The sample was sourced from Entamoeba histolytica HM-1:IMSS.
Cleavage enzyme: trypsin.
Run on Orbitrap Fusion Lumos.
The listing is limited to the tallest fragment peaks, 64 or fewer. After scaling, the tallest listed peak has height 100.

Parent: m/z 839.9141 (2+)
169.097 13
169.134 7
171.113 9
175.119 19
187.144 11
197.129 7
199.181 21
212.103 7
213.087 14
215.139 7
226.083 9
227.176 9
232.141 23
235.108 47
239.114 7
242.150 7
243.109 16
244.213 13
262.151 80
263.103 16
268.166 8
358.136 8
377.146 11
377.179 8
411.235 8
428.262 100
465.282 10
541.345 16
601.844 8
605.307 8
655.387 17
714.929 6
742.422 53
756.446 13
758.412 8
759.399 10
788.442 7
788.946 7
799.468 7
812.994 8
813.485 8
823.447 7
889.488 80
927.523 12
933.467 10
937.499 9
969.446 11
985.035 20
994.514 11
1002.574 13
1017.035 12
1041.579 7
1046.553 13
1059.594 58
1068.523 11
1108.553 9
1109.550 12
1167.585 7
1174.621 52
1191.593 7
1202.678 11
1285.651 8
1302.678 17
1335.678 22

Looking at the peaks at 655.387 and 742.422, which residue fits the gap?
They sit 87.035 apart, and that matches serine (S) (residue mass 87.032).

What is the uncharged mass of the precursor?
Neutral mass: 1677.814 Da; formula: (m/z − 1.00728) × 2.

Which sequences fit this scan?
DFNQDGLFSNLPVGR, 99%

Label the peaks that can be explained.
175.119 y1
232.141 y2
428.262 y4
541.345 y5
655.387 y6
742.422 y7
889.488 y8
1002.574 y9
1059.594 y10
1174.621 y11
1302.678 y12
263.103 b2
377.146 b3
411.235 y4-NH3
1041.579 y10-H2O
1285.651 y12-NH3
235.108 a2
169.134 PV-CO internal
171.113 GL internal
197.129 PV internal
243.109 NQ internal
358.136 NQD internal